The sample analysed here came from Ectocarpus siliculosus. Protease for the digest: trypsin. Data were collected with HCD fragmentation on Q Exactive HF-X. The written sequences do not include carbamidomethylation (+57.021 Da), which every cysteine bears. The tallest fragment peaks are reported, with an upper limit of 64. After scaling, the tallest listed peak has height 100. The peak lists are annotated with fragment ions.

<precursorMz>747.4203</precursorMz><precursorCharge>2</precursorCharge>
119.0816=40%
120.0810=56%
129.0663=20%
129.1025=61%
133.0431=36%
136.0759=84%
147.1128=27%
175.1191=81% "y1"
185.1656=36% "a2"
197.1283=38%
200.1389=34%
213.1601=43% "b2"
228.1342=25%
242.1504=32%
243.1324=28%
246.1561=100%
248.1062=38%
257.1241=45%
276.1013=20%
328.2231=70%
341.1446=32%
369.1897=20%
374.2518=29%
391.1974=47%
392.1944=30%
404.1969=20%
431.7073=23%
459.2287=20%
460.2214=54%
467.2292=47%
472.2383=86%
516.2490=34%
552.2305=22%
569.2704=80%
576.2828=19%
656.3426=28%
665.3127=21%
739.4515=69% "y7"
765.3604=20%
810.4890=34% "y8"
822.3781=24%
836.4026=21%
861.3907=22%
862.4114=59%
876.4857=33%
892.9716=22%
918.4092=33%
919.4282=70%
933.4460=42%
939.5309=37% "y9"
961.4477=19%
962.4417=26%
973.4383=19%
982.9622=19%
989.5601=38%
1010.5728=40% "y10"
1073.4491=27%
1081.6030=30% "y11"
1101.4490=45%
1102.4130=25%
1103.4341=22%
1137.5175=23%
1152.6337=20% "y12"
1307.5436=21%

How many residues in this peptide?
15 residues long.

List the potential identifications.
1. VLEAAAEAPVASPLR 99%

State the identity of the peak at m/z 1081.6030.
m/z: 1081.6030 | Ion: y11 | Description: the last 11 residues (AAEAPVASPLR), charge 1+

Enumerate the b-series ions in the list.
b2.